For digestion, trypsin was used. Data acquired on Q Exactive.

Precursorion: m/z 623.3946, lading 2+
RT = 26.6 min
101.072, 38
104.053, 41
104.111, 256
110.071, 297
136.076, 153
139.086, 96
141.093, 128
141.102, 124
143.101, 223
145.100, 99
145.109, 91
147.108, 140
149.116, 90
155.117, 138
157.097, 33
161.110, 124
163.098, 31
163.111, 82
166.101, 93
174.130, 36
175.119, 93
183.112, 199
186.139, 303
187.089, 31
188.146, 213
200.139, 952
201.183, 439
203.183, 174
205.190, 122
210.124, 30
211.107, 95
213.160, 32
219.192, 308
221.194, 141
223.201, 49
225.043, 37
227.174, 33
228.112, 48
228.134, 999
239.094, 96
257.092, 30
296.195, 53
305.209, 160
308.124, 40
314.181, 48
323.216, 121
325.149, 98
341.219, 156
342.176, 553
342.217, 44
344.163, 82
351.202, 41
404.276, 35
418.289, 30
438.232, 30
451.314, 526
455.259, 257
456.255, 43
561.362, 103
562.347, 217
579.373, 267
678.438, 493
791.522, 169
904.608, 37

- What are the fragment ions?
  y1 at 451.314 | y2 at 579.373 | y3 at 678.438 | y4 at 791.522 | y5 at 904.608 | b2 at 228.134 | b3 at 342.176 | b4 at 455.259 | y2-18 at 561.362 | y2-17 at 562.347 | b2-18 at 210.124 | b2-17 at 211.107 | b3-17 at 325.149 | b4-17 at 438.232 | a2 at 200.139 | a3 at 314.181 | internal IV at 213.160 | internal LI at 227.174 | internal INL at 341.219 | imm(Q) at 101.072 | tag ion at 305.209

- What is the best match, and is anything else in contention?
  1. NINLIVQK[+304.2054] (99%)

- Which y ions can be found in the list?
  y1, y2, y3, y4 and y5.

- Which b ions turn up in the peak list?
  b2, b3 and b4.

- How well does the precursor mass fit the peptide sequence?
  The theoretical m/z is 623.3952, which gives an error of -1.0 ppm.

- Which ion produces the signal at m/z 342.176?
  The peak at m/z 342.176 belongs to b3, i.e. the first 3 residues (NIN), charge 1+.